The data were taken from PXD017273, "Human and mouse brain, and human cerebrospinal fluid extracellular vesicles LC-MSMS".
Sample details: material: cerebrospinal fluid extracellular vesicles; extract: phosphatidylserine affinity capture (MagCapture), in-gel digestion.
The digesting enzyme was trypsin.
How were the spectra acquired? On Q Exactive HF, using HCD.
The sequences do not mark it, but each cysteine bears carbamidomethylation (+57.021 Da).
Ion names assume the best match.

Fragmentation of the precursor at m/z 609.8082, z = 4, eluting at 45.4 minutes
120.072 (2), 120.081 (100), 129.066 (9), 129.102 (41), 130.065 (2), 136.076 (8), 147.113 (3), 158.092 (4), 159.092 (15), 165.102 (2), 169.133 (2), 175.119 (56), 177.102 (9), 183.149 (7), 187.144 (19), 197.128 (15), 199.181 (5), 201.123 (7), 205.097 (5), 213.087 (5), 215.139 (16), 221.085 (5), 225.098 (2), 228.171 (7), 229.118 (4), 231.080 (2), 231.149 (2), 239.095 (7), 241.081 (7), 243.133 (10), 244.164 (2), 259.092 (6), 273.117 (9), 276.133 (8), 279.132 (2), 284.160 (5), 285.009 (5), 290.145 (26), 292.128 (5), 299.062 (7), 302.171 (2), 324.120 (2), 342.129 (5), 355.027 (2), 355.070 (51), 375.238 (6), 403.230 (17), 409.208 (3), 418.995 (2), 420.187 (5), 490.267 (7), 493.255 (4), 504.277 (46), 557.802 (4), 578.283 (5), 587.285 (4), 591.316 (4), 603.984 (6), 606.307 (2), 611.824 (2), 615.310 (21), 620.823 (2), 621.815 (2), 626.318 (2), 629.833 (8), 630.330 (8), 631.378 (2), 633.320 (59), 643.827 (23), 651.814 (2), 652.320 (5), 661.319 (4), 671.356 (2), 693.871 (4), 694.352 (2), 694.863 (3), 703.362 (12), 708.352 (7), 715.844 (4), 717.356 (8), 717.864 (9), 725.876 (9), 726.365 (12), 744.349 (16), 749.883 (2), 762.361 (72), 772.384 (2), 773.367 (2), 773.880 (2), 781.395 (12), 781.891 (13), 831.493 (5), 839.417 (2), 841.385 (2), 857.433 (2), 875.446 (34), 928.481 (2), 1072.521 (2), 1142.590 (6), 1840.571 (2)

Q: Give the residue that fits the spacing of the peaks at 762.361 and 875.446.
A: Measured gap 113.085 versus residue mass 113.084: a match to leucine or isoleucine (L/I).

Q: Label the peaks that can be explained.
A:
y1 +R 175.119
y2 +D 290.145
y3 +I 403.230
y4 +T 504.277
y5 +E 633.320
y6 +E 762.361
y7 +I 875.446
b2 +KV 228.171
b3 +F 375.238
b4 +D 490.267
b9 1142.590
b10 2+ +S 615.310
b11 2+ +G 643.827
b12 2+ +F 717.356
b13 2+ +Q 781.395
y1-NH3 158.092
y2-NH3 273.117
y6-H2O 744.349
y7-H2O 857.433
y8-H2O 2+ 493.255
b10-H2O 2+ 606.307
b12-H2O 2+ 708.352
b13-H2O 2+ 772.384
int. GF-CO 177.102
int. TI-CO 187.144
int. TI-H2O 197.128
int. IS 201.123
int. GF 205.097
int. TI 215.139
int. ID 229.118
int. EE-H2O 241.081
int. IE 243.133
int. EE 259.092
int. FQ 276.133
int. TIS-H2O 284.160
int. SGF 292.128
int. TIS 302.171
int. SGFQ 420.187
immonium F 120.081
immonium Y 136.076
b12 2+ isotope 717.864
b13 2+ isotope 781.891

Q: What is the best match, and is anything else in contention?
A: KVFDKYM[Oxidation]TISGFQIEETIDR
Conf.: 99%

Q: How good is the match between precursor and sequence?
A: Referenced to the computed m/z of 609.8083, the error is -0.2 ppm.